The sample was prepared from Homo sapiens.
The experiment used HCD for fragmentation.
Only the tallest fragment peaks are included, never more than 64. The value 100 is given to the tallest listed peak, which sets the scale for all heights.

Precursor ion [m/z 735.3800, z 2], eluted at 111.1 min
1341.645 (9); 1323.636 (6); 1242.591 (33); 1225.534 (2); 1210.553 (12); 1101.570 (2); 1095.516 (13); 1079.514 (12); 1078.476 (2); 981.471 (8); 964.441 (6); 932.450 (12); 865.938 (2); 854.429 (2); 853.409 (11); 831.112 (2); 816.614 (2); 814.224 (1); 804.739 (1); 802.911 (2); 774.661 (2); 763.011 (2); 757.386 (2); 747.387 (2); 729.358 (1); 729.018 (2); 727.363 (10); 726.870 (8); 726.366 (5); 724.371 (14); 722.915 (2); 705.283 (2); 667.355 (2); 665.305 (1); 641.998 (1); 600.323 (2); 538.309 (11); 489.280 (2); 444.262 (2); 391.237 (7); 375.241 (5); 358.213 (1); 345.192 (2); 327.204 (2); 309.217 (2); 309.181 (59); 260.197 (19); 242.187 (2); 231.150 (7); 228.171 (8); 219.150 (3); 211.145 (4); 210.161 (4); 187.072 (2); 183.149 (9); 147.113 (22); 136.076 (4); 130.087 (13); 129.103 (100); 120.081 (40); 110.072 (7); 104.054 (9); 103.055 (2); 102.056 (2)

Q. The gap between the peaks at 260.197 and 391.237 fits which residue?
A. The step is 131.040; methionine (M) has residue mass 131.040 and matches it.

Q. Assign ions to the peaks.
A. 102.056 imm E; 104.054 imm M; 120.081 imm F; 129.103 y1-H2O; 130.087 y1-NH3; 147.113 y1; 187.072 internal-EG; 210.161 b2-H2O; 211.145 b2-NH3; 228.171 b2; 242.187 y2-H2O; 260.197 y2; 358.213 b3-NH3; 375.241 b3; 391.237 y3; 489.280 b4; 538.309 y4; 600.323 b5-NH3; 667.355 y5; 724.371 y6; 726.366 precursor-H2O++; 726.870 precursor-NH3++; 729.358 b6-NH3; 853.409 y7; 932.450 b8; 964.441 y8-NH3; 981.471 y8; 1078.476 y9-NH3; 1079.514 b9; 1095.516 y9; 1210.553 b10; 1225.534 y10-NH3; 1242.591 y10; 1323.636 b11; 1341.645 y11

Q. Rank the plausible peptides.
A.
1. KVFNQEGEFMLK 99%

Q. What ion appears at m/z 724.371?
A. m/z 724.371 = y6; the last 6 residues (GEFMLK), charge 1+.

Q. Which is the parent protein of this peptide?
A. Tripartite motif-containing protein 2 (TRIM2, Q9C040), residues 647 to 658.

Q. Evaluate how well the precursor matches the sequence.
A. The error is +4.8 ppm relative to the theoretical m/z of 735.3765.

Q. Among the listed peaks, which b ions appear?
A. b2, b3, b4, b8, b9, b10 and b11.